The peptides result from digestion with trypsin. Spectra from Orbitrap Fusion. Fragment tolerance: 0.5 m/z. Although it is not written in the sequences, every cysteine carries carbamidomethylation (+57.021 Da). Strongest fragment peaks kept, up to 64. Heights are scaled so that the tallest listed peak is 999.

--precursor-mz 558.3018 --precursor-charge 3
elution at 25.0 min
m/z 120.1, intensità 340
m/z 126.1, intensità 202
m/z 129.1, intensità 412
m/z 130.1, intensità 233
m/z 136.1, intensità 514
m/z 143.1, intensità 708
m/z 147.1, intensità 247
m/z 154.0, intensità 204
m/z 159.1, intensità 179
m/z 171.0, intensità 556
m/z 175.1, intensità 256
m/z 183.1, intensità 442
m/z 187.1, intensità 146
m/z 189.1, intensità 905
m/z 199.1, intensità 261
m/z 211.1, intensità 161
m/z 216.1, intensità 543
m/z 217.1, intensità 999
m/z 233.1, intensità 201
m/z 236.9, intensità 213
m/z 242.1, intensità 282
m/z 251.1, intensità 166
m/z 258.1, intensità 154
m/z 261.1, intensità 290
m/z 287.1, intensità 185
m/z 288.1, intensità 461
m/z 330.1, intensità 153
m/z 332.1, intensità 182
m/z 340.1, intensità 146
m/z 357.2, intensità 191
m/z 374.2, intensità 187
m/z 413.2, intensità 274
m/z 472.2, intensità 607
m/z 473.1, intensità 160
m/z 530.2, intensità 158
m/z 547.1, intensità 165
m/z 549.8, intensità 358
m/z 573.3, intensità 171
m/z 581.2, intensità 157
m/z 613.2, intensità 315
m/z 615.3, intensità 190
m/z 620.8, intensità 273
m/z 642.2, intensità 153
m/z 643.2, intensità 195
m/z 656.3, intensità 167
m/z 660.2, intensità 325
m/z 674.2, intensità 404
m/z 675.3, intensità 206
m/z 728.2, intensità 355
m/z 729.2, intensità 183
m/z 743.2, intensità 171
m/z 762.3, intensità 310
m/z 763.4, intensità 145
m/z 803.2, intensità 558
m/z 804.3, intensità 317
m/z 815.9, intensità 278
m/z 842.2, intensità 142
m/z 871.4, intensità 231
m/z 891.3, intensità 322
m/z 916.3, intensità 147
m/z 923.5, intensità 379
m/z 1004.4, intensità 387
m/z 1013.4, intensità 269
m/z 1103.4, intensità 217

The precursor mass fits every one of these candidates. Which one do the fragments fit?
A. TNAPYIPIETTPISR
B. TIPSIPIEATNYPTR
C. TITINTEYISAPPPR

Chosen: A (TNAPYIPIETTPISR).

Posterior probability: 99%
Assigned peaks:
m/z 472.2: y4+
m/z 803.2: y7+
m/z 216.1: b2+
m/z 136.1: immonium Y
m/z 674.2: y6+
m/z 660.2: b6+
m/z 804.3: y7+ iso1
m/z 1013.4: y9+
m/z 175.1: y1+
m/z 675.3: y6+ iso1
m/z 643.2: b6-NH3+
m/z 287.1: b3+
m/z 573.3: y5+
m/z 656.3: y6-H2O+
m/z 547.1: b5+
m/z 473.1: y4+ iso1
m/z 530.2: b5-NH3+
m/z 642.2: b6-H2O+
m/z 916.3: y8+